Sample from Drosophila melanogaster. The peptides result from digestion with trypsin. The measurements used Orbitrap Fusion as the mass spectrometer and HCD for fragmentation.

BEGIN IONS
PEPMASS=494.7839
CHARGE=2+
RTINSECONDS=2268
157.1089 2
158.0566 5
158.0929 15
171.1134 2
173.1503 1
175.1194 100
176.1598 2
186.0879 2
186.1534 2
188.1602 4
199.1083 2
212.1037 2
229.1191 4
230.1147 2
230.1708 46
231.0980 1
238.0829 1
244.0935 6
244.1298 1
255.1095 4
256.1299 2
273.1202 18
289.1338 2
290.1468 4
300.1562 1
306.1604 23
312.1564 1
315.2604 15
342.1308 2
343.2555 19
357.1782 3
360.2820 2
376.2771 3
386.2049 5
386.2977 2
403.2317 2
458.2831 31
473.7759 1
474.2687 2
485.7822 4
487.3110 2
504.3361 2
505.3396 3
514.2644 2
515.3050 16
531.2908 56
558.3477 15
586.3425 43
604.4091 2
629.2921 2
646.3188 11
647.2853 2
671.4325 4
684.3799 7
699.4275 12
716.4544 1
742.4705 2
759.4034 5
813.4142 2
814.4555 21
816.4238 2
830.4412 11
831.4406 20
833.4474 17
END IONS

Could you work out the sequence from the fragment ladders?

The precursor m/z of 494.7839 at charge 2+ translates to a neutral mass of 987.553 Da.

The y-ion series, read from the C-terminus, with a start of 19.018 (water plus a proton):
y1 175.1194: +156.1016 = R
y2 290.1468: +115.0274 = D
y3 403.2317: +113.0849 = L/I
y4 474.2687: +71.0370 = A
y5 531.2908: +57.0221 = G
y6 646.3188: +115.0280 = D
Gap between the last y ion and the whole peptide (MH+): 342.24 = L/I with the terminal +229.16

b series, read from the N-terminus, starting from a proton (1.007):
b1 343.2555: +342.2482 = L/I with the terminal +229.16
b2 458.2831: +115.0276 = D
b3 515.3050: +57.0219 = G
b4 586.3425: +71.0375 = A
b5 699.4275: +113.0850 = L/I
b6 814.4555: +115.0280 = D
From: last b ion; to: whole peptide (MH+ - H2O); difference: 156.09 = R

The sequence assigned to this spectrum is (+229.16)-LDGALDR, and its computed mass is 987.555 Da. The ladders do not distinguish L from I.

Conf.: confident, 99%
Interpreted peaks:
- y1, 175.1194
- y5, 531.2908
- cleaved tag, 230.1708
- b4, 586.3425
- b2, 458.2831
- b6, 814.4555
- b1, 343.2555
- y2-NH3, 273.1202
- b3, 515.3050
- a4, 558.3477
- y1-NH3, 158.0929
- a1, 315.2604
- b5, 699.4275
- y6, 646.3188
- DGA internal, 244.0935
- y3-NH3, 386.2049
- a5, 671.4325
- LD internal, 229.1191
- precursor-H2O 2+, 485.7822
- y2, 290.1468
- DGAL internal, 357.1782
- y6-NH3, 629.2921
- y3, 403.2317
- y1-H2O, 157.1089
- y5-NH3, 514.2644
- y4, 474.2687
- a3, 487.3110
- ALD internal, 300.1562